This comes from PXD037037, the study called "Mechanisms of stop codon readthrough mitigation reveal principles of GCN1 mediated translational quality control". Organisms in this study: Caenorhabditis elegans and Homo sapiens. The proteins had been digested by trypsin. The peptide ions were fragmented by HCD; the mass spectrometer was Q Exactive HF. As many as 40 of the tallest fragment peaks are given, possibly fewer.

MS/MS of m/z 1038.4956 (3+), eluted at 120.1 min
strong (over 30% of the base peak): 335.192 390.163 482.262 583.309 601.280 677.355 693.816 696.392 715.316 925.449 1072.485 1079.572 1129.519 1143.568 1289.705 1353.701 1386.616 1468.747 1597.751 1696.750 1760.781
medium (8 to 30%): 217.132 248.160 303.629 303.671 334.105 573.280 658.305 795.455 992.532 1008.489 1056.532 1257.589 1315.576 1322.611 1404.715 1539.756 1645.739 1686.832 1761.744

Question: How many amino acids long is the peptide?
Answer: 27 amino acid residues.

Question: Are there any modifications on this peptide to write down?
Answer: Yes. To report: oxidation on M8 and oxidation on M20.

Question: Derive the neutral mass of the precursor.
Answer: Multiplying (m/z − 1.00728) by 3 gives a neutral mass of 3112.465 Da.

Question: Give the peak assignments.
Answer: [(1353.701, "y12"), (715.316, "b5"), (1072.485, "b8"), (1289.705, "y12-CH4SO"), (583.309, "y5"), (1143.568, "y10"), (335.192, "y3"), (925.449, "b7"), (677.355, "y12(2+)"), (482.262, "y4"), (1760.781, "b15"), (696.392, "y6"), (601.280, "b4"), (1129.519, "b9"), (1468.747, "y13"), (1386.616, "b11"), (693.816, "b11(2+)"), (1079.572, "y10-CH4SO"), (795.455, "y7"), (1315.576, "b10"), (1257.589, "b22-NH3(2+)"), (248.160, "y2"), (1056.532, "y9"), (1008.489, "b8-CH4SO"), (658.305, "b10(2+)"), (1539.756, "y14"), (573.280, "a4"), (1645.739, "b14")]

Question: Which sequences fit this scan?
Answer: ERWENPLM(ox)GWASTADPLSNM(ox)VLTFSTK (near certain, 99%)

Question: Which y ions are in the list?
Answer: y2, y3, y4, y5, y6, y7, y9, y10, y12, y13 and y14.

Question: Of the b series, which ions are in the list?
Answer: b4, b5, b7, b8, b9, b10, b11, b14 and b15.

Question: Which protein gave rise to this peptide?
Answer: NADH dehydrogenase [ubiquinone] iron-sulfur protein 4, mitochondrial (NDUFS4, O43181, Homo sapiens), residues 105 to 131.

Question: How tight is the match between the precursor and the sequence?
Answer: The calculated m/z is 1038.4951, so the error is +0.5 ppm.